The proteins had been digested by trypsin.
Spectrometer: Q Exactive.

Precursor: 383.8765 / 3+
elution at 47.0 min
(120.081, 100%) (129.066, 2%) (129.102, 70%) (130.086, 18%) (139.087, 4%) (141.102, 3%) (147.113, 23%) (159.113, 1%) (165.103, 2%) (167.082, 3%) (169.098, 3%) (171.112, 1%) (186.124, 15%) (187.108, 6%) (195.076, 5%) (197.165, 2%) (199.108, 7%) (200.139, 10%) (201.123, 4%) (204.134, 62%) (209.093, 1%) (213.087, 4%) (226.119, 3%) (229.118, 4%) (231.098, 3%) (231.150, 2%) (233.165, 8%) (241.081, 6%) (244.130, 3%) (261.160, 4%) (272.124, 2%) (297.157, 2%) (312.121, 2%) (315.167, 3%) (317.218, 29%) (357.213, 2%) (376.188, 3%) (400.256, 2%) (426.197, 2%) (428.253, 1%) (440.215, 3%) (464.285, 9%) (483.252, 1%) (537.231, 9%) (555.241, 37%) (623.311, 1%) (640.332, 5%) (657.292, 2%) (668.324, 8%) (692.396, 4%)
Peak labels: 120.081 immonium F | 129.102 y1-H2O | 204.134 y2 | 555.241 b5-H2O | 317.218 y3 | 147.113 y1 | 130.086 y1-NH3 | 186.124 y2-H2O | 200.139 int AK | 464.285 y4 | 668.324 b6-H2O | 233.165 int LF-CO | 241.081 b2-H2O | 187.108 y2-NH3 | 201.123 int DL-CO | 692.396 y6 | 261.160 int LF | 229.118 int DL | 315.167 int AKD | 244.130 int KD | 231.098 a2 | 440.215 b4-H2O | 376.188 int DLF | 357.213 int KDL | 312.121 b3-H2O | 428.253 int AKDL | 159.113 y3(2+) | 171.112 int LG
Rank 1: EEAKDLFLGK
Probability: 99%
Modified residues: none
Molecular formula: C52H84N12O17
Monoisotopic mass: 1148.6077 Da
Precursor error: -0.1 ppm
Matched intensity: 87%
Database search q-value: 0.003
Peptide ends: one end was not made by the enzyme
Residues the ladder does not order: E1-K4, D5-L6